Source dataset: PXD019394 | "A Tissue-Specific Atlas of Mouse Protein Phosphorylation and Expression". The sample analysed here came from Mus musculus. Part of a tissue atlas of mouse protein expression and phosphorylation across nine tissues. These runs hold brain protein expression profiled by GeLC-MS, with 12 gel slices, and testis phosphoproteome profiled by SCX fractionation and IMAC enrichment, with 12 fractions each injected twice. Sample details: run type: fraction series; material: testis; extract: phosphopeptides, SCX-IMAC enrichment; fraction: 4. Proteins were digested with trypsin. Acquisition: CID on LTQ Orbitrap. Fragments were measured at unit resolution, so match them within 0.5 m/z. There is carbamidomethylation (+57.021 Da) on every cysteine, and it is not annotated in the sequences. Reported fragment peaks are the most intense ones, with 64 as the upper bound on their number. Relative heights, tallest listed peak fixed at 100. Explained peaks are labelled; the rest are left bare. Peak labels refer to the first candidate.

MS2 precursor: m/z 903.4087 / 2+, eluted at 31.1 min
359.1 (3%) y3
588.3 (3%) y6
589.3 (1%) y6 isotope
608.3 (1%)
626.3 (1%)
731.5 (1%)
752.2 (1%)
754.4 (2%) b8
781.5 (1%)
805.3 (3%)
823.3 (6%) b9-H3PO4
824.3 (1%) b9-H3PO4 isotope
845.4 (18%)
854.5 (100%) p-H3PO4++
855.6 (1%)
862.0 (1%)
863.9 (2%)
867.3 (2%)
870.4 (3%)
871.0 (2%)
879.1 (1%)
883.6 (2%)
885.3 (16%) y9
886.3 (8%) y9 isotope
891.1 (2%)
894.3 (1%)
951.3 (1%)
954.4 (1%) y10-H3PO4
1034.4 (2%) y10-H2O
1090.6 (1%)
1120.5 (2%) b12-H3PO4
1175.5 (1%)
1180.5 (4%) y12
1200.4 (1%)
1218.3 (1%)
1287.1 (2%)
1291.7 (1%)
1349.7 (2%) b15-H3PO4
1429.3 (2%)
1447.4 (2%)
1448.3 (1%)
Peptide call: (-17.03)-QKEGAEGAS(+79.97)PSLSAAPSR
Confidence: 0.85
Competing matches: -
Intensity explained: 72% | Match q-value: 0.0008 | Neutral mass: 1804.803 Da | Order not shown by the fragments: Q1-E6, G7-A8, P10-L12, S13-A15, P16-R18